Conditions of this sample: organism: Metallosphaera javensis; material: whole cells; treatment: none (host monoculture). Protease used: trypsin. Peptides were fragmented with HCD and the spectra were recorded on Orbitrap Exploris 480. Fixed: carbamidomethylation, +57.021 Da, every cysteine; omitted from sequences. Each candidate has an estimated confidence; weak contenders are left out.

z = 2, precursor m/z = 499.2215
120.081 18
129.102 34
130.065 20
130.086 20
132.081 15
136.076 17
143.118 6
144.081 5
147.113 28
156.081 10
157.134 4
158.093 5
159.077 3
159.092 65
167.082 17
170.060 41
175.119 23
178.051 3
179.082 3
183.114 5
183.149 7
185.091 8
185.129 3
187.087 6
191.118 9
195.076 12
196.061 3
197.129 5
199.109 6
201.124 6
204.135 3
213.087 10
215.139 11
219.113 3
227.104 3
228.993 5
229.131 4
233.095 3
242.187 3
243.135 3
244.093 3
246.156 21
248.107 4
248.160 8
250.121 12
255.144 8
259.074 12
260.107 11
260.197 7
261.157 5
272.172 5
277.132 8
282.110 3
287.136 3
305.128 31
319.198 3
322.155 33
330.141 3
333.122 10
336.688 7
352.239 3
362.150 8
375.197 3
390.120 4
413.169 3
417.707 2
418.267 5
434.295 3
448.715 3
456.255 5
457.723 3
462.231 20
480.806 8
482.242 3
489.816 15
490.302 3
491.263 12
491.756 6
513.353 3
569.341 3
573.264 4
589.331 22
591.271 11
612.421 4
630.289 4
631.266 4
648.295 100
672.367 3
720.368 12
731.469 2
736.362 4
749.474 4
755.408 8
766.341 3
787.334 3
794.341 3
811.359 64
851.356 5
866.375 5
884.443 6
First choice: WYGESEAR (99%)
PTMs: none | Calculated mass: 996.4301 Da | Mass error: -1.7 ppm | Backbone bonds with an ion: 7 of 7 | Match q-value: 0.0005 | Observed mass: 996.428 Da | Residues whose order the peaks leave open: none
Explained peaks: imm(Y) 136.076; y1-NH3+ 158.093; imm(W) 159.092; y1+ 175.119; y2-NH3+ 229.131; y2+ 246.156; y5-H2O++ 287.136; a2+ 322.155; y3+ 375.197; y4+ 462.231; y5-H2O+ 573.264; y5+ 591.271; y6-H2O+ 630.289; y6-NH3+ 631.266; y6+ 648.295; y7+ 811.359